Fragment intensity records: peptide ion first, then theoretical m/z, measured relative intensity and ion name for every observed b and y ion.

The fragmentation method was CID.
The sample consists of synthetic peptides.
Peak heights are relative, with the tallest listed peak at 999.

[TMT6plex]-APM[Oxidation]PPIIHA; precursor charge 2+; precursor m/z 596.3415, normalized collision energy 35
227.114 260 y2
301.207 100 b1
340.198 100 y3
453.282 10 y4
545.295 260 b3
550.335 30 y5
551.818 999 b8^2+
642.348 10 b4
647.388 110 y6
852.485 260 b6
891.476 110 y8
965.569 629 b7

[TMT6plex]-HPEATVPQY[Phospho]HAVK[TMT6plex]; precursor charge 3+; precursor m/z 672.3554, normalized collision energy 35
232.645 20 b2^2+
273.694 30 y3^2+
297.166 20 b3^2+
332.684 30 b4^2+
342.224 50 y4^2+
367.229 220 b1
376.276 430 y1
383.208 60 b5^2+
432.742 40 b6^2+
463.739 50 y5^2+
464.282 50 b2
475.344 290 y2
481.269 30 b7^2+
527.768 70 y6^2+
545.298 140 b8^2+
546.381 320 y3
576.294 999 y7^2+
593.324 120 b3
625.828 150 y8^2+
664.362 579 b4
666.813 470 b9^2+
683.440 90 y4
711.871 70 y10^2+
735.342 80 b10^2+
765.409 90 b5
770.861 160 b11^2+
776.392 90 y11^2+
820.395 150 b12^2+
824.919 240 y12^2+
864.478 350 b6
926.470 40 y5
1054.528 30 y6
1089.589 40 b8
1151.581 100 y7
1332.619 20 b9

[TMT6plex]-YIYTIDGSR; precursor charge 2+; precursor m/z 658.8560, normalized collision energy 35
319.172 739 y3
393.234 180 b1
434.199 50 y4
506.318 180 b2
547.283 20 y5
648.331 40 y6
669.381 80 b3
770.429 120 b4
811.394 150 y7
883.513 90 b5
924.479 170 y8
998.540 999 b6
1055.561 30 b7
1142.593 60 b8

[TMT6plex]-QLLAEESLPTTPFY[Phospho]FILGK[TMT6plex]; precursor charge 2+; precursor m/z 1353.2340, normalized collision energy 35
376.276 20 y1
433.297 20 y2
471.313 340 b2
546.381 80 y3
584.397 230 b3
655.434 170 b4
659.465 70 y4
697.870 50 y9^2+
748.394 30 y10^2+
784.477 300 b5
806.534 140 y5
896.978 260 y13^2+
913.519 370 b6
961.499 120 y14^2+
1000.551 450 b7
1026.021 160 y15^2+
1049.563 170 y6
1061.539 230 y16^2+
1113.635 689 b8
1118.081 70 y17^2+
1196.632 250 y7
1210.688 160 b9
1293.685 549 y8
1311.736 330 b10
1394.732 230 y9
1412.783 210 b11
1495.780 230 y10
1509.836 50 b12
1592.833 999 y11
1656.905 40 b13
1705.917 100 y12
1792.949 170 y13
1899.934 60 b14
1921.991 30 y14

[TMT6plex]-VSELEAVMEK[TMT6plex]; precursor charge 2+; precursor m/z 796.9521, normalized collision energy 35
329.239 380 b1
376.276 609 y1
416.271 160 b2
505.318 380 y2
545.313 719 b3
636.359 999 y3
658.397 410 b4
735.427 500 y4
787.440 939 b5
806.464 609 y5
858.477 669 b6
935.507 509 y6
957.545 759 b7
1048.591 490 y7
1088.586 250 b8
1177.634 140 y8
1217.629 480 b9
1264.666 779 y9

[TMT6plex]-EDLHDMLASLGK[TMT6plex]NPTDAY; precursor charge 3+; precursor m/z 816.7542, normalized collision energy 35
359.213 10 b1
362.695 20 b4^2+
420.208 320 b5^2+
474.240 100 b2
485.729 200 b6^2+
519.277 20 y7^2+
542.271 240 b7^2+
547.788 50 y8^2+
566.246 170 y5
577.789 380 b8^2+
587.324 50 b3
604.330 40 y9^2+
621.305 170 b9^2+
647.846 20 y10^2+
677.847 40 b10^2+
680.289 160 y6
683.364 20 y11^2+
706.358 160 b11^2+
724.383 50 b4
739.906 10 y12^2+
805.427 10 y13^2+
839.410 50 b5
862.940 10 y14^2+
884.987 859 b12^2+
931.469 10 y15^2+
942.008 999 b13^2+
970.450 30 b6
988.011 30 y16^2+
1037.547 90 y7
1041.059 20 b15^2+
1045.525 10 y17^2+
1083.534 40 b7
1094.568 370 y8
1098.572 20 b16^2+
1154.571 50 b8
1207.652 50 y9
1241.603 20 b9
1294.684 80 y10
1354.687 10 b10
1365.721 40 y11
1478.805 10 y12

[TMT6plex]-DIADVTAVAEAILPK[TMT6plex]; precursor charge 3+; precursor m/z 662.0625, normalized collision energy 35
376.276 20 y1
473.328 999 y2
586.413 190 y3
644.345 140 b4
699.497 729 y4
770.534 20 y5
1014.567 20 b8

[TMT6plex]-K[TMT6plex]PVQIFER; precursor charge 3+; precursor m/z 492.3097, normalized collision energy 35
175.119 190 y1
226.119 10 y3^2+
294.218 529 b1^2+
304.162 20 y2
342.744 30 b2^2+
392.278 120 b3^2+
444.751 80 y7^2+
451.230 40 y3
456.308 549 b4^2+
512.850 470 b5^2+
564.314 80 y4
586.384 490 b6^2+
587.428 240 b1
650.905 999 b7^2+
692.373 140 y5
783.549 10 b3
791.441 40 y6
888.494 430 y7
911.608 10 b4

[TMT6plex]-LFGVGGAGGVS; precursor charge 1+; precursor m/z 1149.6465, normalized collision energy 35
343.254 200 b1
447.220 20 y6
490.323 599 b2
504.241 40 y7
547.344 969 b3
603.310 30 y8
646.413 999 b4
660.331 60 y9
703.434 559 b5
760.456 579 b6
807.400 110 y10
831.493 619 b7
888.514 340 b8
945.536 759 b9
1044.604 430 b10

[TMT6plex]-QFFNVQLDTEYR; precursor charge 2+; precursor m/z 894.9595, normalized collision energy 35
338.182 490 y2
358.229 230 b1
467.225 40 y3
505.297 220 b2
568.273 999 y4
569.280 240 y9^2+
652.366 190 b3
683.299 110 y5
716.349 40 y11^2+
766.409 250 b4
796.384 110 y6
865.477 360 b5
924.442 160 y7
993.536 250 b6
1023.511 100 y8
1106.620 170 b7
1137.553 150 y9
1221.646 979 b8
1284.622 240 y10
1322.694 40 b9
1431.690 330 y11
1451.737 300 b10
1614.800 110 b11

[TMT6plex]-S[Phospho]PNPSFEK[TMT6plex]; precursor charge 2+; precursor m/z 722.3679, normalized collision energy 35
376.276 140 y1
397.169 410 b1
418.739 10 y5^2+
505.318 60 y2
524.287 20 y7^2+
608.264 280 b3
652.387 60 y3
705.317 20 b4
739.419 20 y4
836.472 440 y5
939.417 10 b6
950.514 20 y6
1047.567 999 y7
1068.460 80 b7

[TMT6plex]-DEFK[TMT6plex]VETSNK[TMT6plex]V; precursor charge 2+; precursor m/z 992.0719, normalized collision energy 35
345.197 70 b1
474.240 40 b2
475.344 50 y2
589.387 40 y3
603.842 30 b6^2+
621.308 20 b3
654.366 10 b7^2+
676.419 110 y4
681.922 40 y8^2+
697.882 20 b8^2+
754.904 30 b9^2+
755.456 210 y9^2+
777.467 200 y5
819.977 999 y10^2+
906.509 180 y6
933.532 440 b10^2+
1005.578 130 y7
1077.635 140 b5
1206.677 200 b6
1307.725 50 b7
1362.836 40 y8
1394.757 20 b8
1508.800 40 b9
1509.904 90 y9
1638.947 50 y10

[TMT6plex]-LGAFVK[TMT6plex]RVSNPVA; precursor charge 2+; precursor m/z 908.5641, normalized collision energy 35
286.176 30 y3
343.254 50 b1
400.276 70 b2
471.313 80 b3
537.857 40 b6^2+
550.343 10 y8^2+
586.320 10 y6
599.877 30 y9^2+
615.908 150 b7^2+
618.381 80 b4
665.442 110 b8^2+
673.411 40 y10^2+
708.958 150 b9^2+
717.450 150 b5
737.441 110 y12^2+
742.421 90 y7
765.980 999 b10^2+
814.506 400 b11^2+
864.040 879 b12^2+
1074.708 30 b6
1099.678 70 y8
1198.747 60 y9
1230.809 20 b7
1329.877 30 b8
1345.815 80 y10
1416.909 60 b9
1473.874 160 y12
1530.952 40 b10

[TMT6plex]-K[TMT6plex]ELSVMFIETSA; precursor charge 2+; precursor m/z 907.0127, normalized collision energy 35
573.852 230 b6^2+
587.428 20 b1
647.386 450 b7^2+
703.928 370 b8^2+
716.471 40 b2
768.449 999 b9^2+
798.370 30 y7
818.973 360 b10^2+
829.555 40 b3
862.489 310 b11^2+
916.587 20 b4
1015.655 70 b5
1146.696 90 b6
1293.764 80 b7
1406.848 70 b8
1535.891 30 b9